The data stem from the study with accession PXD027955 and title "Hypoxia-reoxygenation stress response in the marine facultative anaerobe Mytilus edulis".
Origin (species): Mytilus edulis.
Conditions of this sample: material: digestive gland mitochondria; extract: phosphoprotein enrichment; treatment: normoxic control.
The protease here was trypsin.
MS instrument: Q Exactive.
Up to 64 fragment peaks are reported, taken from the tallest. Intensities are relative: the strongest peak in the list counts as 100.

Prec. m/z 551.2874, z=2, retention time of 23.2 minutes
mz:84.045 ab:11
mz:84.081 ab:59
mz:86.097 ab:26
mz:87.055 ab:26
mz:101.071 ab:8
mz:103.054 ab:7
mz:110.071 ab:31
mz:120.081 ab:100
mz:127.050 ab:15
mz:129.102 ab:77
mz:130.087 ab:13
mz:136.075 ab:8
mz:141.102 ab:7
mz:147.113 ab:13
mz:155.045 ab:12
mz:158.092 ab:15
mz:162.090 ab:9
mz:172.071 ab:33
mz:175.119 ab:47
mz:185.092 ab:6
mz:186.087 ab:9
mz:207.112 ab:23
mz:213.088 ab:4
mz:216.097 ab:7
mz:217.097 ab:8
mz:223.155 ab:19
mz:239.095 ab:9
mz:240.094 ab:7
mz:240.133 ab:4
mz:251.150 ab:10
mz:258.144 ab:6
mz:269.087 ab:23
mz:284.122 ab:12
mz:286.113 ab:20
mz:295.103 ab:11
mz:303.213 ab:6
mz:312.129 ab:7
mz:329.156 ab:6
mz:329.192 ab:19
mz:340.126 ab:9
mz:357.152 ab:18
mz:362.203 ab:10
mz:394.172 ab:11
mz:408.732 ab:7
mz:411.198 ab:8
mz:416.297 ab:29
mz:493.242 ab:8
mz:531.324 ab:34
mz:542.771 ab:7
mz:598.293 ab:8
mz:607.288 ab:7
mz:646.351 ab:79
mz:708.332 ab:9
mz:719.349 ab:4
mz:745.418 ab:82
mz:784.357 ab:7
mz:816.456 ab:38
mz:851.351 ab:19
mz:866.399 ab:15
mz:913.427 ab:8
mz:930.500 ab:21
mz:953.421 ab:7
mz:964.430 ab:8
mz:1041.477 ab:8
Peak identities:
  175.12 y1 +R
  303.21 y2 +K
  416.30 y3 +I
  531.32 y4 +D
  646.35 y5 +D
  745.42 y6 +V
  816.46 y7 +A
  408.73 y7^2+
  930.50 y8 +N
  172.07 b2 +GN
  286.11 b3 +N
  357.15 b4 +A
  158.09 y1-NH3
  155.05 b2-NH3
  269.09 b3-NH3
  340.13 b4-NH3
  329.16 a4
  542.77 precursor-NH3^2+
  186.09 internal NA
  84.08 imm. K-NH3
  86.10 imm. L/I
  87.06 imm. N
Suggested sequence: GNNAVDDIKR [0.99]
Modifications: none | Precursor mass error: +2.6 ppm | Share of listed intensity explained: 51% | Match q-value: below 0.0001 | Precursor neutral mass: 1100.560 Da | Order not fixed by the main ion series: G1-N2
Likely co-fragmented peptide: FSSATNMSQK [z=2] - y1 147.11, y3 362.20, y4 493.24, y5 607.29, y6 708.33, y8 866.40